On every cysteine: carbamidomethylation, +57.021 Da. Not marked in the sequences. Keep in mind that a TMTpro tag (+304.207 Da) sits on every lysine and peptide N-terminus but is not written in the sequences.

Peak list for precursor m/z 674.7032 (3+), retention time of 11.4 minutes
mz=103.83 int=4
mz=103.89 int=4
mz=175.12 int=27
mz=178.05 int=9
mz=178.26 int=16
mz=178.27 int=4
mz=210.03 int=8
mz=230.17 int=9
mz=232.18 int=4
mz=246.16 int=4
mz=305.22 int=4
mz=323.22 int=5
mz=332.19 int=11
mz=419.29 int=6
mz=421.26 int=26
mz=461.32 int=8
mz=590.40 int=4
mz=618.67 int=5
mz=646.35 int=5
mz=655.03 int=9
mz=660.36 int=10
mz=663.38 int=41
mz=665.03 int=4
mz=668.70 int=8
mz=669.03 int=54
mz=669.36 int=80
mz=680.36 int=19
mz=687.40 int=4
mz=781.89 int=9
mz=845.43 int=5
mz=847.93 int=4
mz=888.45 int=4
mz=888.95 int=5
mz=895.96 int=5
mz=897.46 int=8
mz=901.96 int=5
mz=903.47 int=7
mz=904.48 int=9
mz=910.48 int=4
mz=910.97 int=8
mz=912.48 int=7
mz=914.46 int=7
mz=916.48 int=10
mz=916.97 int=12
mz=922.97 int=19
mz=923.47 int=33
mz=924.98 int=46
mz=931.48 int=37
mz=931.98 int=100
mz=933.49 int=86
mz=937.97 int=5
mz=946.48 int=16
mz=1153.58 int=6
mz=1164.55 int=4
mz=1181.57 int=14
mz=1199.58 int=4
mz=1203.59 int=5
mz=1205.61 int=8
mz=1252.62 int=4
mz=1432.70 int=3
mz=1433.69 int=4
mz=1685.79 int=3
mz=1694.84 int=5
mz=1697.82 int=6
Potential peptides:
  RSDTGSSGEAYKR (0.90)
Chemical formula: C72[13C]14H142N22[15N]4O29
Share of listed intensity explained: 35%
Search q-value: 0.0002
From protein: Presenilin-associated rhomboid-like protein, mitochondrial (Parl, Q5XJY4)
Location: 62-74
Species: Mus musculus
Explained peaks:
mz=103.83 int=4 <n/a>
mz=103.89 int=4 <n/a>
mz=175.12 int=27 <y(1)>
mz=178.05 int=9 <n/a>
mz=178.26 int=16 <n/a>
mz=178.27 int=4 <n/a>
mz=210.03 int=8 <n/a>
mz=230.17 int=9 <n/a>
mz=232.18 int=4 <n/a>
mz=246.16 int=4 <n/a>
mz=305.22 int=4 <whole tag>
mz=323.22 int=5 <n/a>
mz=332.19 int=11 <b(3)++>
mz=419.29 int=6 <n/a>
mz=421.26 int=26 <y(4)++>
mz=461.32 int=8 <b(1)>
mz=590.40 int=4 <y(2)-NH3>
mz=618.67 int=5 <n/a>
mz=646.35 int=5 <b(3)-NH3>
mz=655.03 int=9 <n/a>
mz=660.36 int=10 <n/a>
mz=663.38 int=41 <b(3)>
mz=665.03 int=4 <n/a>
mz=668.70 int=8 <p-H2O+++>
mz=669.03 int=54 <p-NH3+++>
mz=669.36 int=80 <p-NH3+++ M+1>
mz=680.36 int=19 <y(10)++>
mz=687.40 int=4 <n/a>
mz=781.89 int=9 <n/a>
mz=845.43 int=5 <n/a>
mz=847.93 int=4 <n/a>
mz=888.45 int=4 <n/a>
mz=888.95 int=5 <n/a>
mz=895.96 int=5 <n/a>
mz=897.46 int=8 <n/a>
mz=901.96 int=5 <n/a>
mz=903.47 int=7 <n/a>
mz=904.48 int=9 <n/a>
mz=910.48 int=4 <n/a>
mz=910.97 int=8 <n/a>
mz=912.48 int=7 <n/a>
mz=914.46 int=7 <n/a>
mz=916.48 int=10 <n/a>
mz=916.97 int=12 <n/a>
mz=922.97 int=19 <n/a>
mz=923.47 int=33 <n/a>
mz=924.98 int=46 <n/a>
mz=931.48 int=37 <n/a>
mz=931.98 int=100 <n/a>
mz=933.49 int=86 <n/a>
mz=937.97 int=5 <n/a>
mz=946.48 int=16 <n/a>
mz=1153.58 int=6 <a(9)>
mz=1164.55 int=4 <b(9)-NH3>
mz=1181.57 int=14 <b(9)>
mz=1199.58 int=4 <n/a>
mz=1203.59 int=5 <n/a>
mz=1205.61 int=8 <n/a>
mz=1252.62 int=4 <b(10)>
mz=1432.70 int=3 <n/a>
mz=1433.69 int=4 <n/a>
mz=1685.79 int=3 <n/a>
mz=1694.84 int=5 <n/a>
mz=1697.82 int=6 <n/a>

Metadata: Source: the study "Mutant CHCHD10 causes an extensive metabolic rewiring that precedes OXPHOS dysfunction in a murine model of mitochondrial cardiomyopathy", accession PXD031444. The biological material was derived from Mus musculus. Sample details: material: heart. Enzyme used for proteolysis: trypsin. Setup: Orbitrap Fusion Lumos, HCD.